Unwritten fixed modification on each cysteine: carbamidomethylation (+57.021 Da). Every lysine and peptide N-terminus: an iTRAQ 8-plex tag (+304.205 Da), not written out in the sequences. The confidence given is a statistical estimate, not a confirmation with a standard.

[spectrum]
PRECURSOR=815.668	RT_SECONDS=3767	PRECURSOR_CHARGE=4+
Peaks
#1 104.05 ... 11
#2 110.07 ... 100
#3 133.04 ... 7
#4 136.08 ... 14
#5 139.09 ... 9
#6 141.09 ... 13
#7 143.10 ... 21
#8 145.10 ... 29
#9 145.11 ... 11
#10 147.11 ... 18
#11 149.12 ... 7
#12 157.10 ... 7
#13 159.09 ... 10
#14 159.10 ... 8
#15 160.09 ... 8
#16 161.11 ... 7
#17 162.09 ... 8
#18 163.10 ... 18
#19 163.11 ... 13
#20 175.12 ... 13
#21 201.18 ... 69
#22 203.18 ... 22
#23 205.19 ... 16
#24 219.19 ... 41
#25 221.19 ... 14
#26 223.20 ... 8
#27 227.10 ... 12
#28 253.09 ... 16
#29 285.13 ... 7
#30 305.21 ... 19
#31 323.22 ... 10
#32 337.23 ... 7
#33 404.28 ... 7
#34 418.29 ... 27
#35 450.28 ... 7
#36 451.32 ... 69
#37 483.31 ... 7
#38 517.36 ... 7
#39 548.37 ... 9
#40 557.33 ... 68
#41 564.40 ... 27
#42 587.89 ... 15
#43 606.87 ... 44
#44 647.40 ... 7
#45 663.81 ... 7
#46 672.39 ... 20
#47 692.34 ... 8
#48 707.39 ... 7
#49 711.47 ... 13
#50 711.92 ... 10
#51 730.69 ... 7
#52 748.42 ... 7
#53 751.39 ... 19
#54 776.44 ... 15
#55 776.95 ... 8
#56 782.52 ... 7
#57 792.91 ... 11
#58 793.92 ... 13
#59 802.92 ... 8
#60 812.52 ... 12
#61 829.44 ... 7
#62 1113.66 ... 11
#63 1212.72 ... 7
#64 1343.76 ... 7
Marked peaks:
451.32 → y(1)
564.40 → y(2)
711.47 → y(3)
812.52 → y(4)
418.29 → b(1)
517.36 → b(2)
337.23 → b(3)++
450.28 → b(5)++
1113.66 → b(7)
557.33 → b(7)++
1212.72 → b(8)
606.87 → b(8)++
1343.76 → b(9)
672.39 → b(9)++
802.92 → b(11)++
692.34 → b(15)+++
730.69 → b(16)+++
793.92 → b(11)-H2O++
829.44 → b(12)-H2O++
227.10 → PE internal
253.09 → HD internal
285.13 → FH internal
104.05 → immonium M
110.07 → immonium H
133.04 → immonium C(cam)
305.21 → intact tag
Match: LVRPEVDVMCTAFHDN[+0.9840]EETFLK
Est. probability: 0.60
Other possibilities: LVRPEVDVMCTAFHDNEETFLK isolated at M+1 (0.30)
From protein: Albumin (ALB, P02768); Position in protein: 139-160; Protein's organism: Homo sapiens

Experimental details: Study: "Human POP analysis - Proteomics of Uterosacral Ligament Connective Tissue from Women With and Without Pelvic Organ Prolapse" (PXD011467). Taxonomy: Homo sapiens. The study looks for proteins that differ in uterosacral ligament connective tissue between women with pelvic organ prolapse and control women. Tissue from four prolapse patients and four controls was labelled with iTRAQ, and the labelled samples were pooled and analysed together; candidates were checked by western blot. Sample details: material: uterosacral ligament connective tissue. Enzymatic digestion was performed using trypsin. What were the spectra measured on? Q Exactive.